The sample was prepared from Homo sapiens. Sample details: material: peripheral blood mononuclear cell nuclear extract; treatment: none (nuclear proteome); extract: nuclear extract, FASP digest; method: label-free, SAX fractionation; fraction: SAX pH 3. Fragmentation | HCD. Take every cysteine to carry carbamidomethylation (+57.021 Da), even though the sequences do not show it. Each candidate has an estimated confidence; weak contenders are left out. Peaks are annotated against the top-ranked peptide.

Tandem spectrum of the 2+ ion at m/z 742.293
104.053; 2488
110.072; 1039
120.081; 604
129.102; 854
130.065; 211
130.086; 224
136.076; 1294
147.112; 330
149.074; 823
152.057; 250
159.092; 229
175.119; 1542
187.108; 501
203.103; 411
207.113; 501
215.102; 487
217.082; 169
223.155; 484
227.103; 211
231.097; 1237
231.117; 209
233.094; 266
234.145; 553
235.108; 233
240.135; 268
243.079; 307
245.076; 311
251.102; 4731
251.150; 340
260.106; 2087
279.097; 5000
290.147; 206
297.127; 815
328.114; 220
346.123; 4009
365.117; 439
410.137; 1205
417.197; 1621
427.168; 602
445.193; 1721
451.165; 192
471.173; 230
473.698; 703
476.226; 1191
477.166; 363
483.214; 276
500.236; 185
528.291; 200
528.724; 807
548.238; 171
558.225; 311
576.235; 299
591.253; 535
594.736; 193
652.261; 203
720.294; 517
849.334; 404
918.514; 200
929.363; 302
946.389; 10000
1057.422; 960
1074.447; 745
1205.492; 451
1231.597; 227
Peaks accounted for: y1 (175.119) | y2 (290.147) | y3 (476.226) | y4 (591.253) | y5 (720.294) | y6 (849.334) | y7 (946.389) | y7++ (473.698) | y8 (1074.447) | y9 (1205.492) | b2 (279.097) | b3 (410.137) | y7-NH3 (929.363) | y8-NH3 (1057.422) | y8-H2O++ (528.724) | y9-NH3++ (594.736) | a2 (251.102) | ED-CO internal (217.082) | PE internal (227.103) | ED internal (245.076) | MQ internal (260.106) | PEED internal (471.173) | imm. M (104.053) | imm. Y (136.076) | imm. W (159.092)
Proposed peptide: DYMQPEEDWDR
Match probability: 99%
Calculated mass: 1482.5722 Da; Explained intensity: 62%; Protein match: Alpha-actinin-1 (ACTN1, P12814); Species: Homo sapiens